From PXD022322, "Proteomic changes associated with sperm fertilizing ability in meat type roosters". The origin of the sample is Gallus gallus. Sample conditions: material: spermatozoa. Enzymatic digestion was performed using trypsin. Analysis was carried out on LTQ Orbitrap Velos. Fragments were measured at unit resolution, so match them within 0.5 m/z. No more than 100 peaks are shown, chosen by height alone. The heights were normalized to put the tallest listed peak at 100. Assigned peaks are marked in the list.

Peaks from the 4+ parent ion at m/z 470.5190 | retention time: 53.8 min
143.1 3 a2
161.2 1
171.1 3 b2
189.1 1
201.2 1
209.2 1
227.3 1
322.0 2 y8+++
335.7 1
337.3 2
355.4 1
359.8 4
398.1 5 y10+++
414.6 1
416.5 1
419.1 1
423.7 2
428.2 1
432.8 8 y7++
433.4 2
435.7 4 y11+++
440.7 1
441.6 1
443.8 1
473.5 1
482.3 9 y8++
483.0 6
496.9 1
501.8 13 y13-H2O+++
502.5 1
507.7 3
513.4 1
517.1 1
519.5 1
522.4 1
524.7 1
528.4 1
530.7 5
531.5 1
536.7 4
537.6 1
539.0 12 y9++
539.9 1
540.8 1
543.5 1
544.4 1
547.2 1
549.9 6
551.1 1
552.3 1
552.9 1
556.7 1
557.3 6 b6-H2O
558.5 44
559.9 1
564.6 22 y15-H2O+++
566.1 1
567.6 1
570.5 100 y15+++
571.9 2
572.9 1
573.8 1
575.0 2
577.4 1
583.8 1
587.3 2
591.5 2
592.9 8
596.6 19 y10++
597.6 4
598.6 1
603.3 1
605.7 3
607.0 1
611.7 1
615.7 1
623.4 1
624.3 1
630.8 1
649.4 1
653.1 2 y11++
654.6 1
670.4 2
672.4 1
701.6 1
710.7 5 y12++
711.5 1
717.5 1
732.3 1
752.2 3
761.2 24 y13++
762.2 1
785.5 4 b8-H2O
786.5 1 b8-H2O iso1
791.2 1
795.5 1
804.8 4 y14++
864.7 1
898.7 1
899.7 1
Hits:
* AVTSTDIDIVFNKVKTK - high, 99%
Chemical formula: C84H143N21O27
Precursor error: +0.4 ppm
Intensity explained: 61%
Backbone bonds with an ion: 9 of 16
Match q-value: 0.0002
From protein: Tubulin polymerization promoting protein family member 2 (TPPP2, A0A8V0YA00)
Residues: 43-59
Organism: Gallus gallus
Measured neutral mass: 1878.047 Da
Residues the ladder does not order: A1-V2, F11-K17